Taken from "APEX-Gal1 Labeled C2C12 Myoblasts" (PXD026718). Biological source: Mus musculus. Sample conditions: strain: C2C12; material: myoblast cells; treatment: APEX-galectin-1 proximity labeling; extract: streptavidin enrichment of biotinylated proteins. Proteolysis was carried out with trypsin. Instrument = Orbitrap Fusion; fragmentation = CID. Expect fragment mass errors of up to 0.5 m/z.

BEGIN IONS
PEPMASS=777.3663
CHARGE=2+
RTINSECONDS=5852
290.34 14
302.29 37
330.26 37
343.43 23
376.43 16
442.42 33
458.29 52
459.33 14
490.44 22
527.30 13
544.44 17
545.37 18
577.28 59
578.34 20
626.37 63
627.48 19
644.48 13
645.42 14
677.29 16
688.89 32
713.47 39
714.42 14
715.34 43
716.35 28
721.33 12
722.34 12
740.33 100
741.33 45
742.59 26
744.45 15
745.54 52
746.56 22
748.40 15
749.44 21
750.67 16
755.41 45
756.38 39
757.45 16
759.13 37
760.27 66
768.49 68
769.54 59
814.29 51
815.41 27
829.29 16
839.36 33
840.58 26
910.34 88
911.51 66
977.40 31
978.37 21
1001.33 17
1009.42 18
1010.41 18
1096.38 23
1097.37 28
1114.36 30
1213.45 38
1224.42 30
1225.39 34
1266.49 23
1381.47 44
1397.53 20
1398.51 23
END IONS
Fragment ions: y2 +DR (290.34); y4 +EA (490.44); y5 +S (577.28); y6 +Y (740.33); y7 +V (839.36); y8 +A (910.34); y9 +V (1009.42); y10 +S (1096.38); y11 +Q (1224.42); b3 +(ac)-MGV (330.26); b4 +Q (458.29); b5 +S (545.37); b6 +V (644.48); b7 +A (715.34); b8 +V (814.29); b9 +Y (977.40); y6-H2O (722.34); b5-H2O (527.30); b6-H2O (626.37); a3 (302.29); precursor-H2O++ (768.49); b4 13C (459.33); y5 13C (578.34); b6-H2O 13C (627.48); y6 13C (741.33); b8 13C (815.41); b9 13C (978.37)
Possible identities:
- (ac)-MGVQSVAVYSEADR (prob. 99%)
Modified residues: acetylation on the N-terminus
Share of listed intensity explained: 48%
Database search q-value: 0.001
Residues whose order the peaks leave open: M1-V3, E11-A12, D13-R14